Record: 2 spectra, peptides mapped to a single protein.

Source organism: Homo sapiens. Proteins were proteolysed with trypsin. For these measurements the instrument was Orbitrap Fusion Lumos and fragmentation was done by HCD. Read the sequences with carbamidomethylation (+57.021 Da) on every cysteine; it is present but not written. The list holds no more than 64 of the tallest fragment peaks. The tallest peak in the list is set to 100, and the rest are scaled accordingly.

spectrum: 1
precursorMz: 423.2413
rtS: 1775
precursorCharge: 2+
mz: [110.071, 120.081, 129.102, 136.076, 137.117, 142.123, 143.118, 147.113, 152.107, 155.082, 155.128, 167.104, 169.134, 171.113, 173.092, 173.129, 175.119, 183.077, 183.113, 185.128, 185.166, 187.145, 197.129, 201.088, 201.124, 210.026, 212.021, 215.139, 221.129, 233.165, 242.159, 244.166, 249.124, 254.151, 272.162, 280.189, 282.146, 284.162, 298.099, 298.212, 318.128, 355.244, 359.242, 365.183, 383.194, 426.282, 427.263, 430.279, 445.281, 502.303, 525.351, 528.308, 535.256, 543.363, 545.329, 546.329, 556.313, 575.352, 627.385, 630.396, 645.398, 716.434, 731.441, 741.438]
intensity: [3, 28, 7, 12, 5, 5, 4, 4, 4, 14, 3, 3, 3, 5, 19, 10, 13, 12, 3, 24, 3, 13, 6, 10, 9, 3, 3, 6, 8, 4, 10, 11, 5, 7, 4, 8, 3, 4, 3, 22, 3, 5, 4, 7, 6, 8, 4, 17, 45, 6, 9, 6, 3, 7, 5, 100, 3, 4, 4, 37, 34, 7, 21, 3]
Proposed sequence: EAVTFLR[+10.0083]
Est. probability: 99%
Assignments:
185.128 y1
298.212 y2
445.281 y3
546.329 y4
645.398 y5
716.434 y6
201.088 b2
627.385 y5-18
183.077 b2-18
282.146 b3-18
383.194 b4-18
173.092 a2
272.162 a3
143.118 internal AV-28
171.113 internal AV
173.129 internal VT-28
183.113 internal VT-18
201.124 internal VT
221.129 internal TF-28
249.124 internal TF
120.081 imm F

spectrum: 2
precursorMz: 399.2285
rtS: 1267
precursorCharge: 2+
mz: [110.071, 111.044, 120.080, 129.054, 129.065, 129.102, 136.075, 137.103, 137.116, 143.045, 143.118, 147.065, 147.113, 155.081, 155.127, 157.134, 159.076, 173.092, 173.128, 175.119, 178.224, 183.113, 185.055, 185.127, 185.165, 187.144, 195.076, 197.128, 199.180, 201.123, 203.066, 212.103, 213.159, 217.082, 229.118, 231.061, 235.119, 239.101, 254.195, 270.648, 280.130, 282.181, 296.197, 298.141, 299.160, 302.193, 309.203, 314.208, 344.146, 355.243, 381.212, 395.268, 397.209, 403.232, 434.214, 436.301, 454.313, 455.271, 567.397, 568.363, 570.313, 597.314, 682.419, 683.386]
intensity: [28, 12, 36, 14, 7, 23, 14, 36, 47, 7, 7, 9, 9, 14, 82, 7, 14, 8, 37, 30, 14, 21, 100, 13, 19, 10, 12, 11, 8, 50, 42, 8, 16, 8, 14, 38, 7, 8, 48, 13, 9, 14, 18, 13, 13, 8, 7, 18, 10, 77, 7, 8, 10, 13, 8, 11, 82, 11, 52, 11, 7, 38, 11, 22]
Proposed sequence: DDLVTVK[+8.0142]
Est. probability: 99%
Assignments:
155.127 y1
254.195 y2
355.243 y3
454.313 y4
567.397 y5
682.419 y6
231.061 b2
344.146 b3
137.116 y1-18
436.301 y4-18
203.066 a2
296.197 internal LVT-18
314.208 internal LVT

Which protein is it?
Dihydrolipoyllysine-residue succinyltransferase component of 2-oxoglutarate dehydrogenase complex, mitochondrial (DLST, P36957).

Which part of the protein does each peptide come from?
DDLVTVK (68-74), EAVTFLR (431-437).

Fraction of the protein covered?
The coverage comes to 14 of 453 residues, or 3%.